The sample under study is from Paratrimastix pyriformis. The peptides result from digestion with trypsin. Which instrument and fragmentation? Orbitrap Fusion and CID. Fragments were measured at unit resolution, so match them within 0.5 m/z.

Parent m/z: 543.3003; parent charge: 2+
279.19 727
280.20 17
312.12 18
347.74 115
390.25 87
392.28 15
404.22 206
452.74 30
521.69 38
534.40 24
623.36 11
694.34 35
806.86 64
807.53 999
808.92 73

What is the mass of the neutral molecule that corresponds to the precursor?
1084.586 Da, the result of (m/z minus 1.00728) times 2.

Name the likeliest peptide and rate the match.
(tmt)-AHGQAIPY
Probability correct: 98%

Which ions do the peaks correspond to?
y2 279.19
b5++ 347.74
y3 392.28
b6++ 404.22
b7++ 452.74
p-H2O++ 534.40
b4 623.36
b5 694.34
b6 807.53

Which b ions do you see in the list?
b4, b5, b6 and b7.

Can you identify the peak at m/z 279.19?
m/z 279.19, ion y2, the last 2 residues (PY), charge 1+.

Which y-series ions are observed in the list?
y2 and y3.